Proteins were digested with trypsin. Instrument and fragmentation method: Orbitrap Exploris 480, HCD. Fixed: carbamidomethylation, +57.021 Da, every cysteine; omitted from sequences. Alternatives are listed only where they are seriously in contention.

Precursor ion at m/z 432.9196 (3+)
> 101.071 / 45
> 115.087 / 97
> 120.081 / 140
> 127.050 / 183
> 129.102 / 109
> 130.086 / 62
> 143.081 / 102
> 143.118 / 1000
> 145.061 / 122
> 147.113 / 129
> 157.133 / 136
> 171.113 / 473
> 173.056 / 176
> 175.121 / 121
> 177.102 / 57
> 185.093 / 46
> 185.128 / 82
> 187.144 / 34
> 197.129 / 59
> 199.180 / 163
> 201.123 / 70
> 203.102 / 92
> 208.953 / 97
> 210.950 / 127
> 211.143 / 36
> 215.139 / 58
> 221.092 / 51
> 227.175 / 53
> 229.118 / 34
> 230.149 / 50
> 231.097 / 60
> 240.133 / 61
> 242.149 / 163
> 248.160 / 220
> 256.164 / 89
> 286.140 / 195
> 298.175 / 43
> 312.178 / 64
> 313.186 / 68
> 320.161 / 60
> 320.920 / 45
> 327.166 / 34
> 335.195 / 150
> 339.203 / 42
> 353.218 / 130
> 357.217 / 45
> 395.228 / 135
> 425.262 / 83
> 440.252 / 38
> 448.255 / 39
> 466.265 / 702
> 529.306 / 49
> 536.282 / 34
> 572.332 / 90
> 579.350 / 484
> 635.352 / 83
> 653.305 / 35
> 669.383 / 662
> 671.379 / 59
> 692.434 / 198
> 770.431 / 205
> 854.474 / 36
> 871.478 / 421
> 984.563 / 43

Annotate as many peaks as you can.
y1 +R at 175.12 | y2 +H at 312.18 | y3 +I at 425.26 | y4 +F at 572.33 | y5 +P at 669.38 | y5 2+ at 335.20 | y6 +T at 770.43 | y7 +T at 871.48 | y8 +I at 984.56 | b2 +AV at 171.11 | b3 +A at 242.15 | b4 +A at 313.19 | b9-H2O at 854.47 | a2 at 143.12 | int(AA-CO) at 115.09 | int(AA) at 143.08 | int(AI-CO) at 157.13 | int(TT-H2O) at 185.09 | int(AI) at 185.13 | int(IT-CO) at 187.14 | int(IT-H2O) at 197.13 | int(TT) at 203.10 | int(IT) at 215.14 | int(AAI) at 256.16 | imm(F) at 120.08

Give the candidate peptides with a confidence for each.
AVAAITTPFIHR (0.99)
Likely also present: GDLIAFTK/2 at m/z 432.74, with y1 at 147.11 | b2 at 173.06 | y2 at 248.16 | b3 at 286.14 | y3 at 395.23 | y4 at 466.27 | y5 at 579.35 | y6 at 692.43